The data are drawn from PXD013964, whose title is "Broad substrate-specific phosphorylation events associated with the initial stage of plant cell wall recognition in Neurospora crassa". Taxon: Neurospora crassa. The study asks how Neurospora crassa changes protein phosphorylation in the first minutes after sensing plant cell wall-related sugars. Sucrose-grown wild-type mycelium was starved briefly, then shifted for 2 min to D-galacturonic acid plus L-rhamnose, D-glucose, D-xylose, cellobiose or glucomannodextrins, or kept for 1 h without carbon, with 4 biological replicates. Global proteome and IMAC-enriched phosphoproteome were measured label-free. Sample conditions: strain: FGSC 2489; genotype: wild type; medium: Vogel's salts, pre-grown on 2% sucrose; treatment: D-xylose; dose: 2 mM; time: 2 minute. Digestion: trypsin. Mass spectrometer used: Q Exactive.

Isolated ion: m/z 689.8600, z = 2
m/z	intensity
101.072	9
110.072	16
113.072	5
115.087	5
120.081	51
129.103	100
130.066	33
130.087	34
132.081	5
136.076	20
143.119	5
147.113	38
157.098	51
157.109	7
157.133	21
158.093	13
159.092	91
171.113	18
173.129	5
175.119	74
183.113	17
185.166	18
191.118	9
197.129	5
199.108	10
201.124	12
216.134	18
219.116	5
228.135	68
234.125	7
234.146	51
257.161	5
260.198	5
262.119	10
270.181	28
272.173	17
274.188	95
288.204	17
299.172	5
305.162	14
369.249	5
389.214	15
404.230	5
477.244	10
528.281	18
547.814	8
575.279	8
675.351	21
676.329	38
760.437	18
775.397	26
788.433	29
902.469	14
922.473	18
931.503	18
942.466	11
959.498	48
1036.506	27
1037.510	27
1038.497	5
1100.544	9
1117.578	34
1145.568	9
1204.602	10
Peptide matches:
- RLEEFLNGWSK	confident, 99%
Monoisotopic mass: 1377.7041 Da; Cleavages seen: 7 of 10; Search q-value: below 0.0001; Source protein: Phosphomevalonate kinase (NCU08671, Q7S8W4); Position in protein: 411-421
Marked peaks: 147.113 y1, 234.146 y2, 477.244 y4, 528.281 b4, 675.351 b5, 788.433 b6, 902.469 b7, 959.498 b8, 1145.568 b9, 129.103 y1-H2O, 130.087 y1-NH3, 216.134 y2-H2O, 1204.602 y10-H2O, 942.466 b8-NH3, 760.437 a6, 931.503 a8, 1117.578 a9, 120.081 imm(F), 159.092 imm(W)